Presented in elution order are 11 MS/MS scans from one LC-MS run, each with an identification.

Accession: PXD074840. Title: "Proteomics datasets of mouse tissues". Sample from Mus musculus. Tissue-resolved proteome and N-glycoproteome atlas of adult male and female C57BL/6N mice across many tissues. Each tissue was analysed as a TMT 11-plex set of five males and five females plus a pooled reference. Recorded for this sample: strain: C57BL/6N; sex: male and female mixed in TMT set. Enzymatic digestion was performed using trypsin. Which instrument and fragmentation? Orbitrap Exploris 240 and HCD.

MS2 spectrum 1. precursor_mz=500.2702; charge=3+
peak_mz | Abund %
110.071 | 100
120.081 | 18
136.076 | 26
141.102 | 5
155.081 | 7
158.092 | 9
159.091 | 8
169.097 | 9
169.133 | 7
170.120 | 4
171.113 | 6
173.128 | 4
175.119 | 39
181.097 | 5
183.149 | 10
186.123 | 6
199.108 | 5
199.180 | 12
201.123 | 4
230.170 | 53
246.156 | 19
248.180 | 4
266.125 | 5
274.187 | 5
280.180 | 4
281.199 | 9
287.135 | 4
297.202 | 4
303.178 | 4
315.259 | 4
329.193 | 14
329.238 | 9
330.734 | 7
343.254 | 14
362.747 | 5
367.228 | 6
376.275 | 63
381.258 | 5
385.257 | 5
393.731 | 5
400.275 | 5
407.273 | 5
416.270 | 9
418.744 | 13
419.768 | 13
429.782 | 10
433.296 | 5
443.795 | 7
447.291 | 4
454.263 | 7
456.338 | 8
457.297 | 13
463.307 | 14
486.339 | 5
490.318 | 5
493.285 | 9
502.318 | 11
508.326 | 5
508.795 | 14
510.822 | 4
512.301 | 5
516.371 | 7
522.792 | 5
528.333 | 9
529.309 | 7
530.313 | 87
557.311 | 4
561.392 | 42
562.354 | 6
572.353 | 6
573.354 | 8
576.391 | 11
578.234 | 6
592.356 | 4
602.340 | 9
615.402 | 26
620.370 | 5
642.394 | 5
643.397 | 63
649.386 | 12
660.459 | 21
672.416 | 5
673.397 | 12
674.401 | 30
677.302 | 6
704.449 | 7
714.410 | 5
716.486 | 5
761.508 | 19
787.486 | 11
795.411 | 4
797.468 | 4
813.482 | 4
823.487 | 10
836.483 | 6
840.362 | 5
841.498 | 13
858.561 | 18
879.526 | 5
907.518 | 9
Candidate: (+229.16)-HTDNTVQWLR, probability 90%
Organism: Mus musculus
Precursor neutral mass: 1497.789 Da
Fragment matches: {"110.071": "immonium H", "158.092": "y1-NH3", "159.091": "immonium W", "175.119": "y1", "230.170": "whole tag", "367.228": "b1", "602.340": "y4"}
Probably mixed in: (+229.16)-LIHEGGAHIYVC(+57.02)GDAR (4+, m/z 500.01): y2 246.156, b2 456.338, y5 578.234, y6 677.302, b6 836.483, y7 840.362, b7 907.518

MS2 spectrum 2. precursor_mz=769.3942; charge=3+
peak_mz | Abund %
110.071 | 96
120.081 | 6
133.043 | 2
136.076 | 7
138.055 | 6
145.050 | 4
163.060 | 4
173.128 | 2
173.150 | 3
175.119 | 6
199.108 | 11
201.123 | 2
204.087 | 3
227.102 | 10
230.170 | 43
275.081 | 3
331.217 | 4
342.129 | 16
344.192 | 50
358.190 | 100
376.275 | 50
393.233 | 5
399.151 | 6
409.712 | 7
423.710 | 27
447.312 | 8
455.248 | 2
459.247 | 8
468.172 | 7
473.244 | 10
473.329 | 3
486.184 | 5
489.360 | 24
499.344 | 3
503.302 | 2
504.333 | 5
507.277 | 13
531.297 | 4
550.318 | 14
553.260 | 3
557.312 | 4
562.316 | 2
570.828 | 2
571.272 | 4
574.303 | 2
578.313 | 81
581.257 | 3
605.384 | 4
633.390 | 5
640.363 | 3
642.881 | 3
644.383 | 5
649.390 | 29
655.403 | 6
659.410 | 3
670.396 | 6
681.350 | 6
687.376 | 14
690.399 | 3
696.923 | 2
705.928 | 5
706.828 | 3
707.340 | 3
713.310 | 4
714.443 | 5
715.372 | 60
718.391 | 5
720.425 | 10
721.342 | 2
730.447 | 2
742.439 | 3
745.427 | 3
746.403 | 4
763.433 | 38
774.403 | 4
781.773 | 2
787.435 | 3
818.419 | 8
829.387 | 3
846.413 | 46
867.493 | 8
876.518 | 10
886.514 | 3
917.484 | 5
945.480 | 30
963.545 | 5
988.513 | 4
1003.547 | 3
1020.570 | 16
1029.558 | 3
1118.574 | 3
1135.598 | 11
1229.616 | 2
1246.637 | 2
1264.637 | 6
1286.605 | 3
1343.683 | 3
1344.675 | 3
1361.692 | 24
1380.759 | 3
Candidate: (+229.16)-YNAHMVPEDGSLNC(+57.02)LK(+229.16), probability 99%
Organism: Mus musculus
Precursor neutral mass: 2305.161 Da
Fragment matches: {"110.071": "immonium H", "133.043": "immonium C(cam)", "136.076": "immonium Y", "173.128": "int(SL-CO)", "199.108": "int(PE-CO)", "201.123": "int(SL)", "227.102": "int(PE)", "230.170": "whole tag", "275.081": "int(NC(+57.02))", "342.129": "int(PED)", "358.190": "b4++", "376.275": "y1", "393.233": "b1", "399.151": "int(PEDG)", "423.710": "b5++", "473.244": "b6++", "486.184": "int(PEDGS)", "489.360": "y2", "507.277": "b2", "550.318": "a3", "578.313": "b3", "649.390": "y3", "681.350": "y10++", "687.376": "a4", "706.828": "b11-H2O++", "715.372": "b4", "745.427": "y4-H2O", "746.403": "y4-NH3", "763.433": "y4", "818.419": "a5", "829.387": "b13++", "846.413": "b5", "876.518": "y5", "917.484": "a6", "945.480": "b6", "963.545": "y6", "1003.547": "y7-NH3", "1020.570": "y7", "1118.574": "y8-NH3", "1135.598": "y8", "1246.637": "y9-H2O", "1264.637": "y9", "1286.605": "b9", "1343.683": "y10-H2O", "1344.675": "y10-NH3", "1361.692": "y10"}

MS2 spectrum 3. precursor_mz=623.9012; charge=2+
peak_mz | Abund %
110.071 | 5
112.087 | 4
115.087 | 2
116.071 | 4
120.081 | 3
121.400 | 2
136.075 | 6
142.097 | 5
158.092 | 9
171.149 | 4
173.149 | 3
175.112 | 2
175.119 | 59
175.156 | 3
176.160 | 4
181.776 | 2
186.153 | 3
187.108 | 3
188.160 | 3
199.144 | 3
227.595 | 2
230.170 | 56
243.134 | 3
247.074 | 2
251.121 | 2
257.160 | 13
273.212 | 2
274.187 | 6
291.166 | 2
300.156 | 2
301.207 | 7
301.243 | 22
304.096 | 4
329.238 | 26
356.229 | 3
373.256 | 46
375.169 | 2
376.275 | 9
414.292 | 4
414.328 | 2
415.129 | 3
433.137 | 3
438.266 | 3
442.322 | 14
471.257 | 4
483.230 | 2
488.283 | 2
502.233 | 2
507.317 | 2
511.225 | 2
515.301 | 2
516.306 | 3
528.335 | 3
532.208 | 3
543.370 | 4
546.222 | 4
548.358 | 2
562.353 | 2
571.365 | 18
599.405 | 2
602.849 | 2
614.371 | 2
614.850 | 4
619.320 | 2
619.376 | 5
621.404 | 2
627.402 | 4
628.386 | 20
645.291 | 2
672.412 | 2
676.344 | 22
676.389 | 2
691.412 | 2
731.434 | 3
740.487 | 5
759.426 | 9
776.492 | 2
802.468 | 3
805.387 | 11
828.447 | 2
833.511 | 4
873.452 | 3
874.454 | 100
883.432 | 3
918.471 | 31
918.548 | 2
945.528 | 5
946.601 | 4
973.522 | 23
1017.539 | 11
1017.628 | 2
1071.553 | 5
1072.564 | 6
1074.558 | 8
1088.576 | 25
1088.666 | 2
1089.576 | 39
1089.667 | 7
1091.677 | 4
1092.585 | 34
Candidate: (+229.16)-ALGGVIMK(+229.16), probability 90%
Organism: Mus musculus
Precursor neutral mass: 1245.788 Da
Fragment matches: {"230.170": "whole tag", "273.212": "a1", "301.207": "b1", "376.275": "y1", "414.292": "b2", "507.317": "y2", "528.335": "b4", "599.405": "a5", "627.402": "b5", "740.487": "b6", "776.492": "y5", "833.511": "y6", "946.601": "y7"}
Probably mixed in: (+229.16)-VLEGMDVVR (2+, m/z 623.86): y1 175.119, y2 274.187, y3 373.256, b2 442.322, y4 488.283, b3 571.365, y5 619.320, b4 628.386, y6 676.344, b5 759.426, y7 805.387, b6 874.454, y8 918.471, b7 973.522

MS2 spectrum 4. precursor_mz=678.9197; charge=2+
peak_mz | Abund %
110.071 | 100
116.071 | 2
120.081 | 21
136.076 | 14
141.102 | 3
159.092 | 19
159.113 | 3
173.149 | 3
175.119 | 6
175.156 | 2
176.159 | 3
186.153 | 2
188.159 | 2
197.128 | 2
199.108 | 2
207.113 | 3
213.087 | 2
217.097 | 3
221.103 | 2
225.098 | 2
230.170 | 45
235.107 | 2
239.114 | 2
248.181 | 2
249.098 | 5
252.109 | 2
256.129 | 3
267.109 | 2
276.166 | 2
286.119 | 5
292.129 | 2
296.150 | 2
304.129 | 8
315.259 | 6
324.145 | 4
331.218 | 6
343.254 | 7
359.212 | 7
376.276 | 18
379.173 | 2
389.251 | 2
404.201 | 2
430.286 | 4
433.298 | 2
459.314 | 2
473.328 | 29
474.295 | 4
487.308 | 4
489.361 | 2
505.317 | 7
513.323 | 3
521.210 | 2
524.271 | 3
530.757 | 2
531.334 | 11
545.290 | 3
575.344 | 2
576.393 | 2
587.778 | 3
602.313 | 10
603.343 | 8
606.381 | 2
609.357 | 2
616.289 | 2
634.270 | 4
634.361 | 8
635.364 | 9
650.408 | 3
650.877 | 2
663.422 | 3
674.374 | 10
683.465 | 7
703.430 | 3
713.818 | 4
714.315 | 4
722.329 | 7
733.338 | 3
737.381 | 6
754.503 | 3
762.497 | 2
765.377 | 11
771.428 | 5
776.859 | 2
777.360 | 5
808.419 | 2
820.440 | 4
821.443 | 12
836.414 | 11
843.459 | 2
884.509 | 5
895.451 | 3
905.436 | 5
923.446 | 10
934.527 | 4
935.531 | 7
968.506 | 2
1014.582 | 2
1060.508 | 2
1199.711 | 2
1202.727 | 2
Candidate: (+229.16)-IMEAPIPK(+229.16), probability 99%
Organism: Mus musculus
Precursor neutral mass: 1355.825 Da
Fragment matches: {"230.170": "whole tag", "315.259": "a1", "343.254": "b1", "376.276": "y1", "473.328": "y2", "474.295": "b2", "575.344": "a3", "603.343": "b3", "674.374": "b4", "683.465": "y4", "754.503": "y5", "771.428": "b5", "884.509": "b6", "1014.582": "y7"}

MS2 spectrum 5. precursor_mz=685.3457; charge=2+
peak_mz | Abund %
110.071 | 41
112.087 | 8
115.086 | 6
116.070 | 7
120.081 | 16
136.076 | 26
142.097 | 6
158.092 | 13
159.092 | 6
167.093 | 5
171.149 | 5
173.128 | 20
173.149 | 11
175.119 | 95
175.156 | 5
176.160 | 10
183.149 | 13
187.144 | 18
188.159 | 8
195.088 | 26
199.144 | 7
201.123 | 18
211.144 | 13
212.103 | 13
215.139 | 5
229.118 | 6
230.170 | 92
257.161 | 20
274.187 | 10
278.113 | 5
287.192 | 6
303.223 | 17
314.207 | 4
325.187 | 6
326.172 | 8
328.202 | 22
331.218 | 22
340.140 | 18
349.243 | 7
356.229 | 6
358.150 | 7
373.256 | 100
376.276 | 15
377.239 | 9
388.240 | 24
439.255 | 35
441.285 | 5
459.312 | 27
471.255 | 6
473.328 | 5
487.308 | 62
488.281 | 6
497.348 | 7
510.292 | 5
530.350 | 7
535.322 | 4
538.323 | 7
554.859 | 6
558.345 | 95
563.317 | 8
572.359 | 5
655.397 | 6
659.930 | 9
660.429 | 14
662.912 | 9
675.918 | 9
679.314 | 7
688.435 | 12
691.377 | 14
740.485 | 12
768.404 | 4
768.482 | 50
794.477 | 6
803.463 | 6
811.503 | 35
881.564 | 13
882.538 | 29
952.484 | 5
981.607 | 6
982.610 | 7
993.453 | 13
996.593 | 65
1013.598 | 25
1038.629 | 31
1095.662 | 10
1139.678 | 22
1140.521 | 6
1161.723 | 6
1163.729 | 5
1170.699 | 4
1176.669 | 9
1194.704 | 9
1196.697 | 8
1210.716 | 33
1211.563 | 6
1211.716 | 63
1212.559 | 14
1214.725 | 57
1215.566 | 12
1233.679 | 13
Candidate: (+229.16)-FWQFGGNER, probability 90%
Organism: Mus musculus
Precursor neutral mass: 1368.677 Da
Fragment matches: {"112.087": "immonium R-NH3", "120.081": "immonium F", "158.092": "y1-NH3", "159.092": "immonium W", "175.119": "y1", "230.170": "whole tag", "349.243": "a1", "377.239": "b1", "535.322": "a2", "563.317": "b2", "679.314": "y6", "691.377": "b3", "952.484": "b6", "993.453": "y8"}
Probably mixed in: (+229.16)-TGVAPIIDVVR (2+, m/z 684.92): y2 274.187, y3 373.256, b2 388.240, b3 487.308, y4 488.281, b4 558.345, b5 655.397, b6 768.482, y7 811.503, b7 881.564, y8 882.538, y9 981.607, b8 996.593, y10 1038.629, b9 1095.662

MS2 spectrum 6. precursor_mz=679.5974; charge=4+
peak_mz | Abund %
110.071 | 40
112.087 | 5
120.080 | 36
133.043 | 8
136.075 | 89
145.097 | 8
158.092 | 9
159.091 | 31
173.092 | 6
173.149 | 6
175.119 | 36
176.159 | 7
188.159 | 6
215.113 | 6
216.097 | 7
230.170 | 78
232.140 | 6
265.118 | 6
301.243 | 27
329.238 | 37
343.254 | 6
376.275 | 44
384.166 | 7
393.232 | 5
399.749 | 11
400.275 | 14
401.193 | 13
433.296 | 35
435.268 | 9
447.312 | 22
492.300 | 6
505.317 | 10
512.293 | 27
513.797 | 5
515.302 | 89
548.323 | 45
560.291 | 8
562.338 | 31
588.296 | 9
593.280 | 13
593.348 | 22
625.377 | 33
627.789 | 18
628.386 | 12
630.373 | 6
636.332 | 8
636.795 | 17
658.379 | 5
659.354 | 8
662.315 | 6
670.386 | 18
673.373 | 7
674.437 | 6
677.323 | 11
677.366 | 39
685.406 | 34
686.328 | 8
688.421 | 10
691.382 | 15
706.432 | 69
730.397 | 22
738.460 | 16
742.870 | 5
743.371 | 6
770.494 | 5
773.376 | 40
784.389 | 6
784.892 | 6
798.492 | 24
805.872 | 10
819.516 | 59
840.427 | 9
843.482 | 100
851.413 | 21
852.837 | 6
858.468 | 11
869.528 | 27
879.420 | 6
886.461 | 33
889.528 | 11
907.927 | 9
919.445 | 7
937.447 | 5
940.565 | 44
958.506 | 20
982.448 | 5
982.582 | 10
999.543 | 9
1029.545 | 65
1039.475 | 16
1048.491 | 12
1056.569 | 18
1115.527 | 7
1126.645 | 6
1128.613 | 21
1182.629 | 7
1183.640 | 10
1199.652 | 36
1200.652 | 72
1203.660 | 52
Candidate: (+229.16)-WGYPGEEHSVLTGDGYILSIHR, probability 99%
Organism: Mus musculus
Precursor neutral mass: 2714.360 Da
Fragment matches: {"110.071": "immonium H", "112.087": "immonium R-NH3", "136.075": "immonium Y", "158.092": "y1-NH3", "159.091": "immonium W", "175.119": "y1", "230.170": "whole tag", "512.293": "y4", "593.280": "b8++", "625.377": "y5", "627.789": "b9-H2O++", "636.332": "b3", "636.795": "b9++", "677.323": "b10-H2O++", "686.328": "b10++", "738.460": "y6", "742.870": "b11++", "743.371": "b11++ isotope", "784.389": "b12-H2O++", "784.892": "b12-H2O++ isotope", "879.420": "b14++", "907.927": "b15++", "919.445": "b6", "1048.491": "b7"}
Probably mixed in: (+229.16)-VADIGLAAWGR (2+, m/z 679.39): y2 232.140, b2 400.275, b3 515.302, y5 560.291, b4 628.386, y6 673.373, b5 685.406, y7 730.397, b6 798.492, y8 843.482, b7 869.528, b8 940.565, y9 958.506, y10 1029.545, b9 1126.645

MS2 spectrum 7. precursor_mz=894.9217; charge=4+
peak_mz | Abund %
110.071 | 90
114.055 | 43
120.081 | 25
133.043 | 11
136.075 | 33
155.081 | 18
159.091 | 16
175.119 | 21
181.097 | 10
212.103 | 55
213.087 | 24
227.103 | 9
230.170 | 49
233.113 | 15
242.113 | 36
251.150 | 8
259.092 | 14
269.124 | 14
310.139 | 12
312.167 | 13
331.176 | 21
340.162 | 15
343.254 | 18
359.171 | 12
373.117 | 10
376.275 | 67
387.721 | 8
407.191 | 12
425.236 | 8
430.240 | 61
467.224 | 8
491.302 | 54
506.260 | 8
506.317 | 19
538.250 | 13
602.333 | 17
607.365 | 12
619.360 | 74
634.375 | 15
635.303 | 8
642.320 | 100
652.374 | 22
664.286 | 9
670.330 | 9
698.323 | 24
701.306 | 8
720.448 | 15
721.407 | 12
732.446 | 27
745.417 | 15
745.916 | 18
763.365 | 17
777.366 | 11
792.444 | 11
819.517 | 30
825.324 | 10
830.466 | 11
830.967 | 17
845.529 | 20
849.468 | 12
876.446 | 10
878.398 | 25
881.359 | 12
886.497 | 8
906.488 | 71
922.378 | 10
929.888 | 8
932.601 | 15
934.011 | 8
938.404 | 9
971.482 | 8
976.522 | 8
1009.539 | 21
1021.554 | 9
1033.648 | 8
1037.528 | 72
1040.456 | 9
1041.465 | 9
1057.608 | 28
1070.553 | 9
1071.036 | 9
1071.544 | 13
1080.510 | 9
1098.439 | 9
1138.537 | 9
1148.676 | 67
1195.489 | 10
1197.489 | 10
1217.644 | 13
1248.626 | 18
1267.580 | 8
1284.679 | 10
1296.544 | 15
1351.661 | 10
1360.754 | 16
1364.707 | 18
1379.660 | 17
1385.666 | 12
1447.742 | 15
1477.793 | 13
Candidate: (+42.01)-AQPPPDVEGDDC(+57.02)LPEYHHLFC(+57.02)PDLLQDK(+229.16), probability 90%
Organism: Mus musculus
Precursor neutral mass: 3575.658 Da
Fragment matches: {"110.071": "immonium H", "114.055": "b1", "120.081": "immonium F", "133.043": "immonium C(cam)", "136.075": "immonium Y", "230.170": "whole tag", "242.113": "b2", "310.139": "int(PPD)", "373.117": "int(C(+57.02)PD)", "376.275": "y1", "407.191": "int(PPPD)", "491.302": "y2", "506.260": "int(PPPDV)", "538.250": "int(PPDVE)", "602.333": "y3-NH3", "619.360": "y3", "635.303": "int(PPPDVE)", "664.286": "int(PEYHH)", "732.446": "y4", "777.366": "int(PEYHHL)", "845.529": "y5", "1057.608": "y7", "1071.036": "y15++", "1071.544": "y15++ isotope", "1217.644": "y8", "1364.707": "y9", "1477.793": "y10"}
Probably mixed in: (+229.16)-LYTLVLTDPDAPSR (2+, m/z 895.50): y1 175.119, y4 430.240, b2 506.317, b3 607.365, y6 642.320, b4 720.448, b5 819.517, b6 932.601, y9 971.482, b7 1033.648, y10 1070.553, b8 1148.676, y12 1284.679, b10 1360.754, y13 1447.742

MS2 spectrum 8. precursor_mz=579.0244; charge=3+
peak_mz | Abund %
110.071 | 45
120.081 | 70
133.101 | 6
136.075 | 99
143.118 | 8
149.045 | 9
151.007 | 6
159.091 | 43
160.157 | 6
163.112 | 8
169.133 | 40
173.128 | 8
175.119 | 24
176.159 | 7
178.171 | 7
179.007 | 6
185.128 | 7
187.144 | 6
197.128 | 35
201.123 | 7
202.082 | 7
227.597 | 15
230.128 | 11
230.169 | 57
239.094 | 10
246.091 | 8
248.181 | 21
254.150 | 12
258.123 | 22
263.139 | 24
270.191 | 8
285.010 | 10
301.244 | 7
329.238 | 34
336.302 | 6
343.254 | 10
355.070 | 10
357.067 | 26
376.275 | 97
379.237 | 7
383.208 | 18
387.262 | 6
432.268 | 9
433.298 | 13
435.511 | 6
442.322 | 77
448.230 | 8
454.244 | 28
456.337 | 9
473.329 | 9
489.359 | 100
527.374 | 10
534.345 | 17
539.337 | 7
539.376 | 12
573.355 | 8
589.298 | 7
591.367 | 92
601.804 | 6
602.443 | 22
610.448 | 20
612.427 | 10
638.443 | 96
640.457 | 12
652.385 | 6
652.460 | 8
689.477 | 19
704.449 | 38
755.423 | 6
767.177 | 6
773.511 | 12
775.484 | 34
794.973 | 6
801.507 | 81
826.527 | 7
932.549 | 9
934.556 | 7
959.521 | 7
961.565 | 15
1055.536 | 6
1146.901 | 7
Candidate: (+229.16)-VLPVYMNSLLK(+229.16), probability 99%
Organism: Mus musculus
Precursor neutral mass: 1734.051 Da
Fragment matches: {"136.075": "immonium Y", "230.169": "whole tag", "301.244": "a1", "329.238": "b1", "376.275": "y1", "442.322": "b2", "489.359": "y2", "539.376": "b3", "602.443": "y3", "610.448": "a4", "638.443": "b4", "689.477": "y4", "773.511": "a5", "801.507": "b5", "932.549": "b6", "934.556": "y6"}

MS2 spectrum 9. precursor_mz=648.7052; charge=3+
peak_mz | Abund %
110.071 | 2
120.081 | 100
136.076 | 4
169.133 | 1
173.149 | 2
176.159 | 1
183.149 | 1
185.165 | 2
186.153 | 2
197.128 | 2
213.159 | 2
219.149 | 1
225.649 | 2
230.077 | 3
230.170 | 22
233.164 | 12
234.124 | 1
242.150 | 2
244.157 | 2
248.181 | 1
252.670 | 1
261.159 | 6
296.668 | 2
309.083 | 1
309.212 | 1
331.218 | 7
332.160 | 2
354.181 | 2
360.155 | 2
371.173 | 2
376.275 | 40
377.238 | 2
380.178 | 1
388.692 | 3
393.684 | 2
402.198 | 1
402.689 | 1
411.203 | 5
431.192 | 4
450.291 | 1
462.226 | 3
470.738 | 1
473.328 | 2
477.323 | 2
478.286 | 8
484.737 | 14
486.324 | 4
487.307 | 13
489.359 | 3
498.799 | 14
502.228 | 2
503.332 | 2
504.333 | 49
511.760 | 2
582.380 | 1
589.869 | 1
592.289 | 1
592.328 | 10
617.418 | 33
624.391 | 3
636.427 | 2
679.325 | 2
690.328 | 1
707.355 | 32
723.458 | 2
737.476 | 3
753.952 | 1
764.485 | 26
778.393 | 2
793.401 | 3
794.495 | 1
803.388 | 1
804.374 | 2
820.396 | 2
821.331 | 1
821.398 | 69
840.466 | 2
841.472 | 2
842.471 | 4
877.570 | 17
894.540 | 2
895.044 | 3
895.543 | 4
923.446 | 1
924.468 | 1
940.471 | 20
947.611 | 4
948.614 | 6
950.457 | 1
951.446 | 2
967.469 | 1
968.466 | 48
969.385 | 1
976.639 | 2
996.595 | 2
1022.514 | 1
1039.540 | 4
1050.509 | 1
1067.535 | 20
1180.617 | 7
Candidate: (+229.16)-TFNDNFVLFLQK(+229.16), probability 99%
Organism: Mus musculus
Precursor neutral mass: 1943.094 Da
Fragment matches: {"120.081": "immonium F", "185.165": "int(VL-CO)", "213.159": "int(VL)", "230.077": "int(ND)", "230.170": "whole tag", "233.164": "int(LF-CO)", "242.150": "int(LQ)", "244.157": "y2-NH3++", "252.670": "y2++", "261.159": "int(LF)", "309.212": "y3++", "331.218": "b1", "376.275": "y1", "450.291": "a2", "478.286": "b2", "486.324": "y2-H2O", "487.307": "y2-NH3", "504.333": "y2", "592.328": "b3", "617.418": "y3", "690.328": "b4-NH3", "707.355": "b4", "764.485": "y4", "793.401": "a5", "803.388": "b5-H2O", "804.374": "b5-NH3", "821.398": "b5", "877.570": "y5", "940.471": "a6", "950.457": "b6-H2O", "951.446": "b6-NH3", "968.466": "b6", "976.639": "y6", "1039.540": "a7", "1050.509": "b7-NH3", "1067.535": "b7", "1180.617": "b8"}
Probably mixed in: (+229.16)-FFK(+229.16)DPLTFLK(+229.16) (3+, m/z 648.40): y2 489.359, y3 636.427, y4 737.476, y6 947.611, b4 996.595

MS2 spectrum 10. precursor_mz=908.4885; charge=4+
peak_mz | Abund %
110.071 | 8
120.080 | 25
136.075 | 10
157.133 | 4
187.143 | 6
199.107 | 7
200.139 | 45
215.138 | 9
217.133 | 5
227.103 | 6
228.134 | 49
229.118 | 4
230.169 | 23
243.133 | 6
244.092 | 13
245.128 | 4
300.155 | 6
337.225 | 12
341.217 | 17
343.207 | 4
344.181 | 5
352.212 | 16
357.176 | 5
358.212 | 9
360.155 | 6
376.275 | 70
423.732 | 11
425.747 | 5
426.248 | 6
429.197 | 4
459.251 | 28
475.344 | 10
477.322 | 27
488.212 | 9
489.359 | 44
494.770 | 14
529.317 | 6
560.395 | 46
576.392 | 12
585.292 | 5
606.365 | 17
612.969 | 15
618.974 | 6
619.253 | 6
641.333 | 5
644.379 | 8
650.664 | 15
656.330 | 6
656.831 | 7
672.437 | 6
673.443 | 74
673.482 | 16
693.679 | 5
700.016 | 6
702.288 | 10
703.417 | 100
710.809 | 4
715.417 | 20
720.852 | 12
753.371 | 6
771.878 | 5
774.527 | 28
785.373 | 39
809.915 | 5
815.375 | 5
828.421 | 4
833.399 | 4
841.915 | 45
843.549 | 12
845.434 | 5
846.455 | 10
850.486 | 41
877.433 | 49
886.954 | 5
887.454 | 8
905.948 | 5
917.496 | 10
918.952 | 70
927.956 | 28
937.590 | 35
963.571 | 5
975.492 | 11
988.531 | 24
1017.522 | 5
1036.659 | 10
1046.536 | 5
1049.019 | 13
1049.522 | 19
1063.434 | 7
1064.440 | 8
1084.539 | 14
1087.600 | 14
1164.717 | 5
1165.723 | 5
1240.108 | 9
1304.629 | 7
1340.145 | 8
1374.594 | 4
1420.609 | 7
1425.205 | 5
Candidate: (+229.16)-LADLM(+15.99)EQHQEELATIEALDAGAVYTLALK(+229.16), probability 98%
Organism: Mus musculus
Precursor neutral mass: 3629.925 Da
Fragment matches: {"110.071": "immonium H", "136.075": "immonium Y", "228.134": "int(GAV)", "230.169": "whole tag", "244.092": "int(DAG)", "300.155": "int(ADL)", "344.181": "int(TIE)", "357.176": "int(LDAG)", "376.275": "y1", "429.197": "int(EALD)", "489.359": "y2", "529.317": "b3", "560.395": "y3", "656.330": "b9++", "656.831": "b9++ isotope", "673.482": "y4", "720.852": "b10++", "774.527": "y5", "785.373": "b11++", "833.399": "b12-NH3++", "841.915": "b12++", "877.433": "b13++", "918.952": "b14-H2O++", "927.956": "b14++", "937.590": "y6", "975.492": "b15-H2O++", "1036.659": "y7", "1046.536": "b7", "1049.019": "b16++", "1049.522": "b16++ isotope", "1084.539": "b17++", "1087.600": "y19-NH3++", "1164.717": "y9", "1165.723": "y9 isotope"}

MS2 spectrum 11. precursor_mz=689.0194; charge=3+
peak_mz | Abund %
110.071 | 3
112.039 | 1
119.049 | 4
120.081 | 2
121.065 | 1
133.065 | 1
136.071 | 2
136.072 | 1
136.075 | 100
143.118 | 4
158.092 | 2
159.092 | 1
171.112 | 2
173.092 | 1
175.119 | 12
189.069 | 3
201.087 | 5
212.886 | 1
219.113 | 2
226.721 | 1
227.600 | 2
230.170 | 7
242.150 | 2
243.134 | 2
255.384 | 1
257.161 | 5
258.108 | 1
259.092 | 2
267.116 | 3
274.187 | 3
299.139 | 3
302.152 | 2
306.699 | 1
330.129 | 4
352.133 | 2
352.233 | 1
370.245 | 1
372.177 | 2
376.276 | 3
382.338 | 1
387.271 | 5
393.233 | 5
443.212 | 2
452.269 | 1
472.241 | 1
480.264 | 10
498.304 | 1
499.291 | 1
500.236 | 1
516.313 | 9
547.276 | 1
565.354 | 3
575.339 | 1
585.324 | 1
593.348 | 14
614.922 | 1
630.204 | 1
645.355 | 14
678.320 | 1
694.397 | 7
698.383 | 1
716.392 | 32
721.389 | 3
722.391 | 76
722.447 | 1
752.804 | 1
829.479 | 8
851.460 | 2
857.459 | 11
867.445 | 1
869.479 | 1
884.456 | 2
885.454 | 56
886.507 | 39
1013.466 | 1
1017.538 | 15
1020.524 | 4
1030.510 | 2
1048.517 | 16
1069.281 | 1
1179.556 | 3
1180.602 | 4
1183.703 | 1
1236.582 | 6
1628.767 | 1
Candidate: (+229.16)-YSLEYYMGLAEELVR, probability 99%
Precursor neutral mass: 2064.036 Da
Fragment matches: {"136.075": "immonium Y", "143.118": "int(GL-CO)", "158.092": "y1-NH3", "171.112": "int(GL)", "173.092": "int(AE-CO)", "175.119": "y1", "189.069": "int(MG)", "201.087": "int(AE)", "230.170": "whole tag", "242.150": "int(GLA)", "243.134": "int(LE)", "257.161": "y2-NH3", "259.092": "int(EE)", "274.187": "y2", "302.152": "int(MGL)", "330.129": "int(AEE)", "352.133": "int(YMG)", "370.245": "y3-NH3", "372.177": "int(EEL)", "387.271": "y3", "393.233": "b1", "443.212": "int(LAEE)", "452.269": "a2", "480.264": "b2", "498.304": "y4-H2O", "499.291": "y4-NH3", "516.313": "y4", "565.354": "a3", "575.339": "b3-H2O", "593.348": "b3", "645.355": "y5", "694.397": "a4", "698.383": "y6-H2O", "716.392": "y6", "722.391": "b4", "829.479": "y7", "857.459": "a5", "867.445": "b5-H2O", "869.479": "y8-NH3", "885.454": "b5", "1017.538": "y9", "1020.524": "a6", "1030.510": "b6-H2O", "1048.517": "b6", "1179.556": "b7", "1180.602": "y10", "1236.582": "b8"}